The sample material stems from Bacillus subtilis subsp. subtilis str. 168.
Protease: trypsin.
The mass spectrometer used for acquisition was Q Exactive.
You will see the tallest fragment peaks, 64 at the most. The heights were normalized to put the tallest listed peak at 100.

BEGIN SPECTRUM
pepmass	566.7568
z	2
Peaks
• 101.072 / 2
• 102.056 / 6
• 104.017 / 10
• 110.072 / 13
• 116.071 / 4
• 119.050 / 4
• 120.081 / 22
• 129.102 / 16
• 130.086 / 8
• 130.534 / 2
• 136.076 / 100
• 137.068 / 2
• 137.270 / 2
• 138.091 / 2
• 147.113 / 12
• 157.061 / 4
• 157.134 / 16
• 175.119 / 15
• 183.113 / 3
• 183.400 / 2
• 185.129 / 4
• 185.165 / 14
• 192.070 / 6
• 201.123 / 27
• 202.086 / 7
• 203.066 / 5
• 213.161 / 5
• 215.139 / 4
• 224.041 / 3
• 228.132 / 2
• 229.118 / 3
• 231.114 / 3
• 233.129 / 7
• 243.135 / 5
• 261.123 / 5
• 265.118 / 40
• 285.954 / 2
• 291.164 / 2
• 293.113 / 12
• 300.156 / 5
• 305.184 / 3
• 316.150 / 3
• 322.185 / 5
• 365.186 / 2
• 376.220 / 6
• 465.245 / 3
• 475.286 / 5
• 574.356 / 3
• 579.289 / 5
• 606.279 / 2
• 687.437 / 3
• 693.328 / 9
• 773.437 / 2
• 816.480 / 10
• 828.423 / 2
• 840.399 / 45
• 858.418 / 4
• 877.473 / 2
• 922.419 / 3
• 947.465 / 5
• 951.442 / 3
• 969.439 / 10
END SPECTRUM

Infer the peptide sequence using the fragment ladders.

A neutral mass of 1131.499 Da follows from the precursor at m/z 566.7568 with charge 2+.

y ladder, read from the C-terminal end, beginning with water plus a proton (19.018):
y1 175.119: +156.101 = R
y2 322.185: +147.066 = F
y3 465.245: +143.060 = E(+14.02)
y4 579.289: +114.044 = N
y5 693.328: +114.039 = N
y6 840.399: +147.071 = F
y7 969.439: +129.040 = E
Delta (MH+ - last y): 163.07 = Y

Assigned peptide YEFNNE(me)FR, theoretical mass 1131.499 Da.

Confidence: 90%
Identified fragments:
  175.119 y1 +R
  322.185 y2 +F
  465.245 y3 +E(me)
  579.289 y4 +N
  693.328 y5 +N
  840.399 y6 +F
  969.439 y7 +E
  293.113 b2 +YE
  951.442 y7-H2O
  265.118 a2
  102.056 Imm-E
  120.081 Imm-F
  136.076 Imm-Y